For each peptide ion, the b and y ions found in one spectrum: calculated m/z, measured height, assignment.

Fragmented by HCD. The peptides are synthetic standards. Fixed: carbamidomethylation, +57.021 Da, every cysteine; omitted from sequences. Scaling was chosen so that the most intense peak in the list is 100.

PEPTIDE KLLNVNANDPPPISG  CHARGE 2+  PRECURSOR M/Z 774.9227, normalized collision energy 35
163.071 10.0 (y2)
242.186 6.0 (b2)
276.155 3.0 (y3)
355.270 13.0 (b3)
373.208 28.0 (y4)
434.256 2.0 (b8^2)
469.313 6.0 (b4)
470.261 100.0 (y5)
491.769 23.0 (b9^2)
540.296 17.0 (b10^2)
567.314 66.0 (y6)
588.822 7.0 (b11^2)
637.349 4.0 (b12^2)
682.425 9.0 (b6)
753.462 11.0 (b7)
867.505 13.0 (b8)
982.532 95.0 (b9)
1079.584 13.0 (b10)
1176.637 4.0 (b11)

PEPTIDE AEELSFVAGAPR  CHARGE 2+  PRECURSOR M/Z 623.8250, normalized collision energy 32
175.119 4.0 (y1)
201.087 75.0 (b2)
272.172 17.0 (y2)
330.130 50.0 (b3)
343.209 6.0 (y3)
400.230 39.0 (y4)
443.214 5.0 (b4)
471.267 64.0 (y5)
530.246 3.0 (b5)
570.336 50.0 (y6)
677.314 1.0 (b6)
717.404 50.0 (y7)
804.436 100.0 (y8)
917.520 32.0 (y9)
1046.563 23.0 (y10)

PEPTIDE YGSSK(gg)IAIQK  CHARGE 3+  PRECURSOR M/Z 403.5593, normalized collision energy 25
147.113 28.0 (y1)
221.092 21.0 (b2)
230.150 5.0 (y4^2)
275.171 27.0 (y2)
308.124 11.0 (b3)
319.151 5.0 (b5^2)
388.255 46.0 (y3)
407.761 10.0 (y6^2)
451.277 10.0 (y7^2)
459.293 100.0 (y4)
494.793 20.0 (y8^2)
523.304 10.0 (y9^2)
572.377 41.0 (y5)
637.294 22.0 (b5)
750.378 5.0 (b6)
814.515 6.0 (y6)
821.415 8.0 (b7)

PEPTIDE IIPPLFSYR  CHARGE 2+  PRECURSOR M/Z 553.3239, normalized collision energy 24
227.175 4.0 (b2)
391.713 2.0 (y6^2)
440.240 100.0 (y7^2)
782.420 3.0 (y6)
879.472 14.0 (y7)

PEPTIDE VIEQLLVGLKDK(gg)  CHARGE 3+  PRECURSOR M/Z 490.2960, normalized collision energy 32
213.160 32.0 (b2)
261.156 7.0 (y1)
309.184 5.0 (y4^2)
337.695 2.0 (y5^2)
342.202 6.0 (b3)
376.183 16.0 (y2)
387.229 3.0 (y6^2)
470.261 24.0 (b4)
504.278 28.0 (y3)
583.345 34.0 (b5)
617.362 46.0 (y4)
674.383 100.0 (y5)
696.429 8.0 (b6)
773.452 61.0 (y6)
886.536 23.0 (y7)
999.620 13.0 (y8)

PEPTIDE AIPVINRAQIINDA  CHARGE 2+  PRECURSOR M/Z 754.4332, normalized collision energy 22
185.128 4.0 (b2)
205.082 2.0 (y2)
282.181 1.0 (b3)
319.125 14.0 (y3)
381.250 2.0 (b4)
432.209 11.0 (y4)
494.334 2.0 (b5)
538.832 4.0 (b10^2)
545.293 6.0 (y5)
595.374 2.0 (b11^2)
662.373 100.0 (y12^2)
673.352 2.0 (y6)
744.389 1.0 (y7)
764.478 2.0 (b7)
835.515 2.0 (b8)
963.573 7.0 (b9)
1014.533 4.0 (y9)
1076.657 11.0 (b10)
1127.617 3.0 (y10)
1189.742 10.0 (b11)
1323.738 7.0 (y12)

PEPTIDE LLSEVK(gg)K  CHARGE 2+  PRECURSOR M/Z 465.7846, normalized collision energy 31
147.113 2.0 (y1)
227.175 22.0 (b2)
314.207 2.0 (b3)
389.251 32.0 (y2)
409.243 1.0 (y6^2)
488.319 23.0 (y3)
617.362 8.0 (y4)
704.394 100.0 (y5)
817.478 15.0 (y6)

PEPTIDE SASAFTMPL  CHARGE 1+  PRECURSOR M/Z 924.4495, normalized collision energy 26
229.155 100.0 (y2)
317.146 18.2 (b4)
360.195 43.6 (y3)
464.214 14.6 (b5)
565.262 69.1 (b6)
696.302 60.0 (b7)
793.355 7.3 (b8)

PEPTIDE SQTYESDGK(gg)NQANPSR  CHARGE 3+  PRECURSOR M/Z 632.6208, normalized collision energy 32
175.119 12.0 (y1)
216.098 77.0 (b2)
237.127 34.0 (y4^2)
262.151 5.0 (y2)
317.146 19.0 (b3)
359.204 100.0 (y3)
473.247 54.0 (y4)
480.209 1.0 (b4)
514.765 3.0 (y8^2)
543.276 8.0 (y9^2)
544.284 66.0 (y5)
600.789 3.0 (y10^2)
609.251 2.0 (b5)
644.305 16.0 (y11^2)
672.342 32.0 (y6)
708.827 10.0 (y12^2)
786.385 58.0 (y7)
790.358 16.0 (y13^2)
840.882 19.0 (y14^2)
868.332 2.0 (b8)
1028.523 6.0 (y8)
1085.545 19.0 (y9)
1200.572 9.0 (y10)
1287.604 16.0 (y11)
1416.646 6.0 (y12)